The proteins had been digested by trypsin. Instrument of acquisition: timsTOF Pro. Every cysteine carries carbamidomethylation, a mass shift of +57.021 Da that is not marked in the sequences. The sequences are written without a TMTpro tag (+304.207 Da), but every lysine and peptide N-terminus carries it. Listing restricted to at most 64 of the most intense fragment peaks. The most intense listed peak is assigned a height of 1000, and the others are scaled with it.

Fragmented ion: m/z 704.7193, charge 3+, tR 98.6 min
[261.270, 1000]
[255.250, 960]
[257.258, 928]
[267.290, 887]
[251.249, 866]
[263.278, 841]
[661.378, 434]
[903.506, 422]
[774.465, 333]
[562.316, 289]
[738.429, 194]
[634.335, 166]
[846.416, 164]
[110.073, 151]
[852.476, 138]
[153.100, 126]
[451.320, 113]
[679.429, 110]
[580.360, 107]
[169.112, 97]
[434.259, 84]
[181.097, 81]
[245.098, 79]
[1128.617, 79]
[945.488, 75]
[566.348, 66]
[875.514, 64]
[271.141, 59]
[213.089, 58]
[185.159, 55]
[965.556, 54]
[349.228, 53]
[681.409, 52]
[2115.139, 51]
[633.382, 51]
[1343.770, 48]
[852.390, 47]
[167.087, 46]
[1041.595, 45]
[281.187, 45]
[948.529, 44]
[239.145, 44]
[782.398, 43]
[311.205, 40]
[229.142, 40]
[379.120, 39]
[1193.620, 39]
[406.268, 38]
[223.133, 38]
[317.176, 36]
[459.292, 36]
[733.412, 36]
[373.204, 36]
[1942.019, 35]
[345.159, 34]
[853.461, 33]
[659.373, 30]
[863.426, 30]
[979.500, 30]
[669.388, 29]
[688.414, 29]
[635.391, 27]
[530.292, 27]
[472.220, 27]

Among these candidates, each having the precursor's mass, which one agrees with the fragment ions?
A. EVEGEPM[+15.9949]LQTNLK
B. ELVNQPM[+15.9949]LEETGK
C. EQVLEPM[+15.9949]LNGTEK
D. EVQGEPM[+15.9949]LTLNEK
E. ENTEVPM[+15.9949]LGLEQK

The answer is C. Count of matched b and y ions: 3 for A, 3 for B, 11 for C, 4 for D and 2 for E.

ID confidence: 99%
Peak identities: 406.268 is a1+ | 434.259 is b1+ | 451.320 is y1+ | 472.220 is int. PM[+15.9949]LN | 562.316 is b2+ | 580.360 is y2+ | 633.382 is a3+ | 661.378 is b3+ | 681.409 is y3+ | 738.429 is y4+ | 774.465 is b4+ | 852.476 is y5+ | 875.514 is a5+ | 903.506 is b5+ | 948.529 is y6-NH3+ | 965.556 is y6+